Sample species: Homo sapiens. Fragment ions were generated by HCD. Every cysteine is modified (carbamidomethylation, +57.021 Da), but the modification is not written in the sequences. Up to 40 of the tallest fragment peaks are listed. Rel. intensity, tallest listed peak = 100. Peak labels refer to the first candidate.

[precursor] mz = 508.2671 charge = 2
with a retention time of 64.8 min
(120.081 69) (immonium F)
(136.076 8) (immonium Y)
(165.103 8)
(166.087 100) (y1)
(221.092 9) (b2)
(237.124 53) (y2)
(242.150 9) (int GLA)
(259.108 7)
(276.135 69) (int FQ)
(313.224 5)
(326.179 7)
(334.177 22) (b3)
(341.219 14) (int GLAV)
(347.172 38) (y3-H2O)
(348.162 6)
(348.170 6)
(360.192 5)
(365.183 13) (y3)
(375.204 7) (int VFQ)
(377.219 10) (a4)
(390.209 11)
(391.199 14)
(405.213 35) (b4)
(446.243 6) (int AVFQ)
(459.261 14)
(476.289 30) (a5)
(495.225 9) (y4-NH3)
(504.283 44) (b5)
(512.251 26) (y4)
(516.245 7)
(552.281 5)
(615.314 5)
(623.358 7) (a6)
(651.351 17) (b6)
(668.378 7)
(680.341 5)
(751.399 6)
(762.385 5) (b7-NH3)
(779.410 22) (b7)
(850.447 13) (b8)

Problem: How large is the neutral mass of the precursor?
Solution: It is 1014.520 Da, since (m/z − 1.00728) × 2 gives that value.

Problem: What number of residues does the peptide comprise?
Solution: Length: 9 residues.

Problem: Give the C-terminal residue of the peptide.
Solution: Residue: phenylalanine (F).

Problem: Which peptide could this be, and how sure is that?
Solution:
1. YGLAVFQAF (near certain)

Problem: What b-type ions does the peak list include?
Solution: b2, b3, b4, b5, b6, b7 and b8.

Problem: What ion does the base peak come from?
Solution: m/z 166.087 is due to y1, that is, the last residue (F), charge 1+.

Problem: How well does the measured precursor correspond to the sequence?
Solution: m/z calculated: 508.2660. Resulting error: +2.1 ppm.